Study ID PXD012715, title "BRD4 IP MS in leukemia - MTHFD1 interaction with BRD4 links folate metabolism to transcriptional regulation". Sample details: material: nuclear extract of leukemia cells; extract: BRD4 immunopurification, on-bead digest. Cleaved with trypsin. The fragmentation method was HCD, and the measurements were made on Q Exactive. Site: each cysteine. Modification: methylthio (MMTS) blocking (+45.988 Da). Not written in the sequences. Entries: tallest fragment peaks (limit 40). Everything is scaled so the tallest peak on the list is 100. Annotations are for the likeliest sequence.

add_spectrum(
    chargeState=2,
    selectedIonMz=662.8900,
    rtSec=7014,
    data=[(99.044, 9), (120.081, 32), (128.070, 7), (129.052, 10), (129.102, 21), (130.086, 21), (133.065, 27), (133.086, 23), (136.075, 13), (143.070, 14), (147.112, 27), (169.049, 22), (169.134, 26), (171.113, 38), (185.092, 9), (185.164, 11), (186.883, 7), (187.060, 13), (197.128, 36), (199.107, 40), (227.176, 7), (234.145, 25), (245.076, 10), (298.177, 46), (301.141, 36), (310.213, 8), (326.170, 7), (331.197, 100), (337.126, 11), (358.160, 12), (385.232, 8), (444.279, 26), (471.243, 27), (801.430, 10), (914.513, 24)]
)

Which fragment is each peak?
331.197 y3, 298.177 b3, 199.107 b2, 171.113 a2, 197.128 internal PV, 471.243 internal IIDE, 147.112 y1, 169.134 internal PV-CO, 444.279 y4, 234.145 y2, 914.513 y8, 130.086 y1-NH3, 129.102 y1-H2O, 358.160 internal IDE, 245.076 internal DE, 801.430 y7, 185.092 internal PS, 310.213 internal PVI, 227.176 internal II

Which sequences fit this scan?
{"TPVIIDEILPSK": "99%"}

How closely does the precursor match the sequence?
With a calculated m/z of 662.8898, the error comes to +0.4 ppm.

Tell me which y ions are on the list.
y1, y2, y3, y4, y7 and y8.

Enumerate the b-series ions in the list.
b2 and b3.

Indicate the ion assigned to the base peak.
It is y3 at m/z 331.197: the last 3 residues (PSK), charge 1+.